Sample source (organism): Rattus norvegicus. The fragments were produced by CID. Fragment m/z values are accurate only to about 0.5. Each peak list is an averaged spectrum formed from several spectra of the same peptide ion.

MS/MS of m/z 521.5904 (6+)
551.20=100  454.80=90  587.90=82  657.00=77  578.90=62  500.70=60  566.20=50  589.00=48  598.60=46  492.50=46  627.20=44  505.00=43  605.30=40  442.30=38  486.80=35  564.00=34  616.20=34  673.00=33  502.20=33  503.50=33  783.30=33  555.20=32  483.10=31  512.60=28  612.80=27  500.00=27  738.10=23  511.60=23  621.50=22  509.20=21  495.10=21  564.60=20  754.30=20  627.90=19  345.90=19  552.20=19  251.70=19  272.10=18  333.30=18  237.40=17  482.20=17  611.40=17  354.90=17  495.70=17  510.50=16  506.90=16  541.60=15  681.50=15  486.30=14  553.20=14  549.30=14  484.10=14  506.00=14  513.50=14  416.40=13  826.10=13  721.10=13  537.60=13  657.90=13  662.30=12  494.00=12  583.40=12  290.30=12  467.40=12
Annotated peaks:
m/z 251.70: b5²⁺
m/z 272.10: y2
m/z 333.30: b6²⁺
m/z 354.90: y6²⁺
m/z 442.30: y4
m/z 492.50: b13³⁺
m/z 502.20: b5
m/z 551.20: y14³⁺
m/z 555.20: b10²⁺
m/z 605.30: b16³⁺
m/z 627.20: y16³⁺
m/z 681.50: b12²⁺
m/z 738.10: b13²⁺
m/z 783.30: y20³⁺
m/z 826.10: y14²⁺
Proposed sequence: HVAGHYISPFHDIPLKADC[Carbamidomethyl]EEEHGIPR
Estimated probability: 99%
Formula: C139H206N40O41S
Calculated mass: 3123.4985 Da
Residues the ladder does not order: H1-H5, S8-F10, P14-K16, A17-E21, E22-H23, G24-I25, P26-R27